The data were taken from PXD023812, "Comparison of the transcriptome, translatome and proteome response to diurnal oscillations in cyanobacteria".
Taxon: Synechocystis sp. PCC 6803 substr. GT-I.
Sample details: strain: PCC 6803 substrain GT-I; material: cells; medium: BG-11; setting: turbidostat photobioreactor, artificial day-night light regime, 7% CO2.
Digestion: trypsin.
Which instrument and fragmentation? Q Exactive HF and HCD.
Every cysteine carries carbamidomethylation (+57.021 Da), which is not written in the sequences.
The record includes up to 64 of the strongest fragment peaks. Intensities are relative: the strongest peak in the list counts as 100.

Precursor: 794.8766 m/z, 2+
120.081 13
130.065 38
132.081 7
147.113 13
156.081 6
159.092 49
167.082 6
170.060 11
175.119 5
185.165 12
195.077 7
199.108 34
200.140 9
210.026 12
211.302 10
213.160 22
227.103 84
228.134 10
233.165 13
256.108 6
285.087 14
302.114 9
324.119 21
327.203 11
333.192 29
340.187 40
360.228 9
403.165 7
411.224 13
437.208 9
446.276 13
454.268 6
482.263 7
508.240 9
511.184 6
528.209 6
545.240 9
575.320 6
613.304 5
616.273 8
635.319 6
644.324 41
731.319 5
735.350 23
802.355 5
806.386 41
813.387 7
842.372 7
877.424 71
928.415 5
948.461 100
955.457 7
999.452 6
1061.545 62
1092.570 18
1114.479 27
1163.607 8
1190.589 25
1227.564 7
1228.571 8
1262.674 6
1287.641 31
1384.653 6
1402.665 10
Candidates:
  WS(+27.99)PELAAACELWK (probable, 90%)
Modifications: formylation on S2; Chemical formula: C73H105N17O21S; Intensity explained: 65%; Backbone bonds with an ion: 12 of 12; Source protein: Ribulose bisphosphate carboxylase large chain (cbbL, P54205); Taxon: Synechocystis sp.; Observed mass: 1587.739 Da
Interpreted peaks: 948.46 = y8 | 227.10 = internal PE | 877.42 = y7 | 1061.55 = y9 | 159.09 = immonium W | 644.32 = y11(2+) | 806.39 = y6 | 340.19 = internal PEL | 199.11 = internal PE-CO | 1287.64 = y11 | 333.19 = y2 | 1190.59 = y10 | 735.35 = y5 | 147.11 = y1 | 411.22 = internal PELA | 446.28 = y3 | 327.20 = internal LAAA | 1402.67 = y12 | 302.11 = b2 | 403.17 = internal CEL | 482.26 = internal PELAA | 1384.65 = y12-H2O | 575.32 = y4 | 635.32 = y11-H2O(2+) | 528.21 = b4